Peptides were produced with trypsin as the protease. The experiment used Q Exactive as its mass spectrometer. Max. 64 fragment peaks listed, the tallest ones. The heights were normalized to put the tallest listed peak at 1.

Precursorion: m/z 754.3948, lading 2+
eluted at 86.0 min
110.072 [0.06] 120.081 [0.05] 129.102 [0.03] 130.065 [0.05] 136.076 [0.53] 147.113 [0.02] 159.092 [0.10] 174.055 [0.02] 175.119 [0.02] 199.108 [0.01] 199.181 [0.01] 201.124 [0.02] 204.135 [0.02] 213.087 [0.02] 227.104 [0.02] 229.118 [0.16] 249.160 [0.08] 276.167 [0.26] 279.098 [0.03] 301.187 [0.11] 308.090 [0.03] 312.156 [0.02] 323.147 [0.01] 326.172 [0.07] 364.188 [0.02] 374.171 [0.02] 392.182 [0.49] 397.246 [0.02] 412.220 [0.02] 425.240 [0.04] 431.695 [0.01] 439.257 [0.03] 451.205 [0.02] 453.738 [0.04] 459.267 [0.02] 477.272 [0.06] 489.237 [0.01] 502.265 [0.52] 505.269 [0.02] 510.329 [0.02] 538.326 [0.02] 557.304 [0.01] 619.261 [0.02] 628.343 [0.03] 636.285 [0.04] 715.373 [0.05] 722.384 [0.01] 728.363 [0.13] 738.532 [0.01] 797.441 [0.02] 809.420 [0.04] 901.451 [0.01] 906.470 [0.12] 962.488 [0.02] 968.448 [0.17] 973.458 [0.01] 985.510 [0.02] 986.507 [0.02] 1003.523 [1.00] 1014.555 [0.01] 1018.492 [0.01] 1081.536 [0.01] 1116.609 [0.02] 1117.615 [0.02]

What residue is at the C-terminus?
Residue: arginine (R).

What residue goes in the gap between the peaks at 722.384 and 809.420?
The spacing of 87.036 matches serine (S), whose residue mass is 87.032.

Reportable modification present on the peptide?
No modifications to list.

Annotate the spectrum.
m/z 175.119: y1 +R
m/z 276.167: y2 +T
m/z 722.384: y6
m/z 809.420: y7 +S
m/z 906.470: y8 +P
m/z 453.738: y8^2
m/z 1003.523: y9 +P
m/z 502.265: y9^2
m/z 1116.609: y10 +I
m/z 229.118: b2 +ID
m/z 392.182: b3 +Y
m/z 505.269: b4 +I
m/z 985.510: y9-H2O
m/z 374.171: b3-H2O
m/z 986.507: b9-H2O
m/z 201.124: a2
m/z 364.188: a3
m/z 477.272: a4
m/z 279.098: internal DY
m/z 489.237: internal DYIP
m/z 120.081: imm. F
m/z 136.076: imm. Y
m/z 1117.615: y10 isotope

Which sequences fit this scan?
{"IDYIPPSAFIDTR": 0.99}

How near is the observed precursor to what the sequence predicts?
We calculate m/z 754.3932, so the error is +2.1 ppm.

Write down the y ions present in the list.
y1, y2, y6, y7, y8, y9 and y10.

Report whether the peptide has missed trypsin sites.
Zero.

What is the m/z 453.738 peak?
That peak, m/z 453.738, is y8^2: the last 8 residues (PSAFIDTR), charge 2+.